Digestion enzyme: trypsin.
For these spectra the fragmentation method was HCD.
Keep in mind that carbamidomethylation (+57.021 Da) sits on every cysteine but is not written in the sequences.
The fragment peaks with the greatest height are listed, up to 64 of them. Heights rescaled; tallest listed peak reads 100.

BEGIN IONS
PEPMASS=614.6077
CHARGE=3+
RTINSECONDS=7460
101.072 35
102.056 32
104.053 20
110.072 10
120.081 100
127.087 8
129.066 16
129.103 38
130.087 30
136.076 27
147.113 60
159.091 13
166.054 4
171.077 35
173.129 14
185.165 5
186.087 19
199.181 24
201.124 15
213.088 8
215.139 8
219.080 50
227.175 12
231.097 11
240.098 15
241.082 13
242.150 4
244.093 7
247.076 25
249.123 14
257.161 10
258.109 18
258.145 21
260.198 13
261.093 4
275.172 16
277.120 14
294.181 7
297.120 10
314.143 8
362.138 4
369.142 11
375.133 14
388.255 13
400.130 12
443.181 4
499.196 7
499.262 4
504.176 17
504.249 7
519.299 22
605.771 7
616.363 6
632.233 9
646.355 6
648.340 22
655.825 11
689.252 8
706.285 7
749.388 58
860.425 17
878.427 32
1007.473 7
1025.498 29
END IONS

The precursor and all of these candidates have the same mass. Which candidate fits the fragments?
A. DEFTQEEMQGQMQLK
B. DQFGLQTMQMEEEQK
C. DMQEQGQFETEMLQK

C: DMQEQGQFETEMLQK.

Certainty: 0.99
Assigned peaks: 101.07 = Q immonium, 102.06 = E immonium, 104.05 = M immonium, 120.08 = F immonium, 129.10 = y1-H2O, 130.09 = y1-NH3, 147.11 = y1, 186.09 = internal QG, 213.09 = internal ET-H2O, 219.08 = a2, 231.10 = internal ET, 240.10 = internal QE-H2O, 242.15 = internal LQ, 247.08 = b2, 249.12 = internal FE-CO, 257.16 = y2-H2O, 258.11 = internal QE, 258.15 = y2-NH3, 261.09 = internal EM, 275.17 = y2, 277.12 = internal FE, 314.14 = internal QGQ, 362.14 = internal TEM, 375.13 = b3, 388.26 = y3, 504.18 = b4, 504.25 = y8-H2O^2+, 519.30 = y4, 632.23 = b5, 648.34 = y5, 689.25 = b6, 749.39 = y6, 860.43 = y7-H2O, 878.43 = y7, 1025.50 = y8